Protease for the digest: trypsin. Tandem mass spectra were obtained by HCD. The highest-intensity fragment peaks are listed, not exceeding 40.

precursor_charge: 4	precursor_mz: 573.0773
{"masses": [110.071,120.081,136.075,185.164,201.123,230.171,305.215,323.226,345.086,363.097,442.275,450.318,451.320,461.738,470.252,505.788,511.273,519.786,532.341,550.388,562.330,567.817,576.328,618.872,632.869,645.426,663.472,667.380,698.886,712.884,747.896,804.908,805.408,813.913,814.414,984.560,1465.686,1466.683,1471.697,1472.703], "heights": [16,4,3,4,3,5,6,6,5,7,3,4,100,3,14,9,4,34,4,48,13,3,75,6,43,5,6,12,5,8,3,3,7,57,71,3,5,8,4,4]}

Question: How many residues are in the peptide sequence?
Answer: Peptide length = 14 residues.

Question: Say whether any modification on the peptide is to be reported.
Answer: Reportable modification: yes; a TMTpro tag on the N-terminus, carbamidomethylation on C9 and a TMTpro tag on K14.

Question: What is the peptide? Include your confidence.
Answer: [+304.2071]-DRPHEVLLC[+57.0215]SDLVK[+304.2071] - 99%

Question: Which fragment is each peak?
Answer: y1 +K[+304.2071] (451.320), y2 +V (550.388), y3 +L (663.472), b5^2+ (470.252), b6^2+ +V (519.786), b7^2+ +L (576.328), b8^2+ +L (632.869), b9^2+ +C[+57.0215] (712.884), b11^2+ +SD (813.913), b5-NH3^2+ (461.738), b6-NH3^2+ (511.273), b7-NH3^2+ (567.817), b11-H2O^2+ (804.908), b11-NH3^2+ (805.408), C[+57.0215]SD-H2O internal (345.086), C[+57.0215]SD internal (363.097), Imm-H (110.071), cleaved tag (305.215), b11^2+ isotope (814.414)

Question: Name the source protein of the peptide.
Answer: MICOS complex subunit MIC25 (CHCHD6, Q9BRQ6), residues 210 to 223.

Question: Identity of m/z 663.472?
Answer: m/z 663.472: y3, the last 3 residues (LVK), charge 1+.